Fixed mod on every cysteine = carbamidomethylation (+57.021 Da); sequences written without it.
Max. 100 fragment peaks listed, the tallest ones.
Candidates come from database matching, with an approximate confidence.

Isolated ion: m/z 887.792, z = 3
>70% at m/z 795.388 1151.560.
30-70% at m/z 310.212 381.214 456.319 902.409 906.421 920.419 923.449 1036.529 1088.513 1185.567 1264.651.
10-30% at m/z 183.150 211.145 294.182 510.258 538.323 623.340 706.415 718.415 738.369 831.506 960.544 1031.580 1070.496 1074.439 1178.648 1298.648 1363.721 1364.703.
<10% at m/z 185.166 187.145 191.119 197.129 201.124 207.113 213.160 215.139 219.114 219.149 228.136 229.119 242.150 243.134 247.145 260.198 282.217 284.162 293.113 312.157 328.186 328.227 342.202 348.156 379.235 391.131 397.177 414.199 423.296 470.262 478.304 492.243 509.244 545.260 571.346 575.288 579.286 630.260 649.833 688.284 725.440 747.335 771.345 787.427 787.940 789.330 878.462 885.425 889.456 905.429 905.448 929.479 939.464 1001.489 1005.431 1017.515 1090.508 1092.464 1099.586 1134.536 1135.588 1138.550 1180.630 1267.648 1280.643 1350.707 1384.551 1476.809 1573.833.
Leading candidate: LTLMCETAPAPLVLDLQGDLESFK
Confidence: confident, 99%
Modified residues: only the fixed ones | Chemical formula: C118H193N27O38S2 | Calculated mass: 2660.3441 Da | Bond coverage: 16 of 23 | Species: Danio rerio | Neutral mass: 2660.354 Da
Explained peaks: internal PL-28 at 183.15; internal LV-28 at 185.17; a2 at 187.15; b2-18 at 197.13; internal LD-28 at 201.12; internal PL at 211.15; internal LV at 213.16; b2 at 215.14; internal LD at 229.12; internal LQ at 242.15; internal LE at 243.13; y2 at 294.18; b3-18 at 310.21; internal VLD at 328.19; b3 at 328.23; internal LDL at 342.20; internal PAPL at 379.24; y3 at 381.21; internal CET at 391.13; internal DLQG at 414.20; internal PLVL at 423.30; internal LDLQ at 470.26; internal PAPLV at 478.30; y4-18 at 492.24; y4 at 510.26; internal PLVLD at 538.32; y5 at 623.34; y6 at 738.37; y14^2+ at 787.43; y7 at 795.39; b8-18 at 902.41; y8-18 at 905.43; y8-17 at 906.42; b8 at 920.42; y8 at 923.45; y9 at 1036.53; b10-18 at 1070.50; b10 at 1088.51; y10-17 at 1134.54; y10 at 1151.56; b11 at 1185.57; y11 at 1264.65; b12-18 at 1280.64; b12 at 1298.65; y12 at 1363.72; y13 at 1476.81; y14 at 1573.83

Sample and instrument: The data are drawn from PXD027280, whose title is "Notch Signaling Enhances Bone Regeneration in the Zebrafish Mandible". Source species: Danio rerio. Conditions of this sample: material: regenerating mandible tissue. Proteolysis: trypsin. Recorded on Q Exactive HF. Charge deconvolution was applied to those fragments whose charge was readable.